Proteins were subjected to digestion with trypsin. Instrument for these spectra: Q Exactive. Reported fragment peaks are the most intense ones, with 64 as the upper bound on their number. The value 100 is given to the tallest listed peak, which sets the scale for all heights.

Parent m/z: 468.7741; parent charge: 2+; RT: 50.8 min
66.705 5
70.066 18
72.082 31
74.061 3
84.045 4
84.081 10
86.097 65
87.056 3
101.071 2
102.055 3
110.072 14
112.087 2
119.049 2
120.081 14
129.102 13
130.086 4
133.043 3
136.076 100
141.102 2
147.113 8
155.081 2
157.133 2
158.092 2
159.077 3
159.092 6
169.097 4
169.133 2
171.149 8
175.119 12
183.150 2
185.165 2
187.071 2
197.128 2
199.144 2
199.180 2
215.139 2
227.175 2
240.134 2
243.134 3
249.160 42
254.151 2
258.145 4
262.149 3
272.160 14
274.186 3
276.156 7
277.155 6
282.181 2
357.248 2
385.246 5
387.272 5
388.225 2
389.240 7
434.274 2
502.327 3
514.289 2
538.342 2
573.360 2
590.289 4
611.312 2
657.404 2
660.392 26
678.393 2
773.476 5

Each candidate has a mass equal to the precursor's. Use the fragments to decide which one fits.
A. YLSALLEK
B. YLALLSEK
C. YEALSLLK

YLSALLEK, option A. Matching the b and y ions to the spectrum gives 8 for A, 5 for B and 2 for C.

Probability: 0.99
Assigned peaks:
mz,ion
84.05,imm(E-18)
84.08,imm(K-17)
86.10,imm(L/I)
102.06,imm(E)
129.10,y1-18
130.09,y1-17
136.08,imm(Y)
147.11,y1
159.08,int SA
199.18,int LL-28
215.14,int LE-28
227.18,int LL
243.13,int LE
249.16,a2
254.15,int LSA-18
258.15,y2-18
272.16,int LSA
276.16,y2
277.16,b2
385.25,int LSAL
389.24,y3
502.33,y4
573.36,y5
660.39,y6
773.48,y7